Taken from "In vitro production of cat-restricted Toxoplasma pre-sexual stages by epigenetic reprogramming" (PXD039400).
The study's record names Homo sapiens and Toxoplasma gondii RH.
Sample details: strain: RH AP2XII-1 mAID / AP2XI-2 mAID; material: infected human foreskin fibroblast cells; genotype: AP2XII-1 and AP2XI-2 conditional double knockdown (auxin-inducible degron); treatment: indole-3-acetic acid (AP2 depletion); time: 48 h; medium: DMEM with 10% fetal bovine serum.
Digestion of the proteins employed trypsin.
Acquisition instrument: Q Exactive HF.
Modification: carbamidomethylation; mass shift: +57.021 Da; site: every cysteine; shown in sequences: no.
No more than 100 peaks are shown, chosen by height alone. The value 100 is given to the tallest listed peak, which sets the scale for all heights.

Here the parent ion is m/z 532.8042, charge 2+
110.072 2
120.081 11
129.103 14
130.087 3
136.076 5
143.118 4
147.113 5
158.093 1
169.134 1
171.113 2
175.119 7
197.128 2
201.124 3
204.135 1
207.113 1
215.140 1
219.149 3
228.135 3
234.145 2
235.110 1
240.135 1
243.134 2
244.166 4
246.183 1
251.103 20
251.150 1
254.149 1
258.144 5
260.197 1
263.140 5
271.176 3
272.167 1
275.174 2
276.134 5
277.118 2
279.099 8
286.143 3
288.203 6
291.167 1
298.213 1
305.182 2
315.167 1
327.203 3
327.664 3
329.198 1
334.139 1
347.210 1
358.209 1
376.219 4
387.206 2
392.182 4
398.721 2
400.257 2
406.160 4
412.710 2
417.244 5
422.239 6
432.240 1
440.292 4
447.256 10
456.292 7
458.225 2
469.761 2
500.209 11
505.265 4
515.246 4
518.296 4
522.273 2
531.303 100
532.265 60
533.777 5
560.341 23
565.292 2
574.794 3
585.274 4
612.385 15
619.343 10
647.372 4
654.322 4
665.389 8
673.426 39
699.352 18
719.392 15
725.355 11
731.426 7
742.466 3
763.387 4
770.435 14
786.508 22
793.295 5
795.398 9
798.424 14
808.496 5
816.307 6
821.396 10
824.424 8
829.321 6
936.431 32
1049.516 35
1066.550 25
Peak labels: 147.113 = y1 +K | 234.145 = y2 +S | 305.182 = y3 +A | 376.219 = y4 +A | 447.256 = y5 +A | 560.341 = y6 +L | 673.426 = y7 +L | 786.508 = y8 +I | 279.099 = b2 +DY | 392.182 = b3 +I | 505.265 = b4 +L | 129.103 = y1-H2O | 130.087 = y1-NH3 | 358.209 = y4-H2O | 251.103 = a2 | 298.213 = internal LLA | 327.203 = internal LAAA | 136.076 = imm(Y)
Likeliest peptide: DYILLAAASK (confidence 99%)
Modifications: none | Elemental formula: C49H81N11O15 | Calculated mass: 1063.5914 Da | Explained intensity: 22% | Backbone bonds with an ion: 8 of 9 | Protein match: Myosin F (BN1205_029490, B9QML2) | Order not shown by the fragments: D1-Y2